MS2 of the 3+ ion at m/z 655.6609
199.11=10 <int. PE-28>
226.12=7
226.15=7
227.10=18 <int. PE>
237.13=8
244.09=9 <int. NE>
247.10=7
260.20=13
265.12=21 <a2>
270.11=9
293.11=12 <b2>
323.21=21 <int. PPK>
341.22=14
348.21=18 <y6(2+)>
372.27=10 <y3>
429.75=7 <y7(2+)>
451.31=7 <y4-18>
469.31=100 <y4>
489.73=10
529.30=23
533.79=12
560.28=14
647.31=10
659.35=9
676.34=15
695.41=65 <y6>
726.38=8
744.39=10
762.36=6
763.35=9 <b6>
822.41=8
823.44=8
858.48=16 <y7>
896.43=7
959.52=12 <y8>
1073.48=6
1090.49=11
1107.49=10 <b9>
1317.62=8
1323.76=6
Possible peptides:
  YEDKLNNETYPEPPKK, probability 90%
Error: +4.1 ppm
Explained intensity: 59%
Order taken from the database: Y1-E2, D3-N6, N7-E8, P11-E12, P14-K16

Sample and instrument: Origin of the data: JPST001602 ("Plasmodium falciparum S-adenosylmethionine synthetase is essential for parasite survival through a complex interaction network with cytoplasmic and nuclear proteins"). Sample details: organism: Plasmodium falciparum; strain: NF54; extract: streptavidin pull-down of biotinylated proteins; method: nanoLC-MS/MS Orbitrap Exploris 480 DDA positive mode. The digestion used trypsin. For these spectra the fragmentation method was HCD.